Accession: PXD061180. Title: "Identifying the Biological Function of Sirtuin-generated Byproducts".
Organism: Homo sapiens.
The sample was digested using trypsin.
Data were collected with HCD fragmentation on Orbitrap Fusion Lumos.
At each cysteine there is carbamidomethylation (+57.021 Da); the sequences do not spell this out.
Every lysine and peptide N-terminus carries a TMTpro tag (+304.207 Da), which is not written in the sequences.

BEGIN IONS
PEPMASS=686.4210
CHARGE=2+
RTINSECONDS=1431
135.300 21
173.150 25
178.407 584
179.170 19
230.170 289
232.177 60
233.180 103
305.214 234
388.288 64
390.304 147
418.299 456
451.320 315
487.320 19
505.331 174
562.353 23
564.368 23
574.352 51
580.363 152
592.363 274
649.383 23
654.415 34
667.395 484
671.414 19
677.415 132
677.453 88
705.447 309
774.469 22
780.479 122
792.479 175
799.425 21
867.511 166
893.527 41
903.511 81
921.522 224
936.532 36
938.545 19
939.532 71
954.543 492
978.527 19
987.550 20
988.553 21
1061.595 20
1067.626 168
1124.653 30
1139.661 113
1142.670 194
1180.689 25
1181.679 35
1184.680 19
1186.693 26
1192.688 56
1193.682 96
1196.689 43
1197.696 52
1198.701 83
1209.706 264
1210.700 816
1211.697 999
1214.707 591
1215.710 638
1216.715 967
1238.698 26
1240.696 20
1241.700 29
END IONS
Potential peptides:
- ISSLSEK (confidence 0.60)
- LSSISEK (confidence 0.30)
- LSSLSEK (confidence 0.05)
The sequence fits with Ile and with Leu.
Peak annotations (first sequence): [(451.320, "y1"), (580.363, "y2"), (667.395, "y3"), (780.479, "y4"), (867.511, "y5"), (954.543, "y6"), (418.299, "b1"), (505.331, "b2"), (592.363, "b3"), (705.447, "b4"), (792.479, "b5"), (921.522, "b6"), (562.353, "y2-H2O"), (649.383, "y3-H2O"), (936.532, "y6-H2O"), (487.320, "b2-H2O"), (574.352, "b3-H2O"), (774.469, "b5-H2O"), (903.511, "b6-H2O"), (390.304, "a1"), (564.368, "a3"), (677.453, "a4"), (893.527, "a6"), (677.415, "p-H2O++"), (305.214, "whole tag")]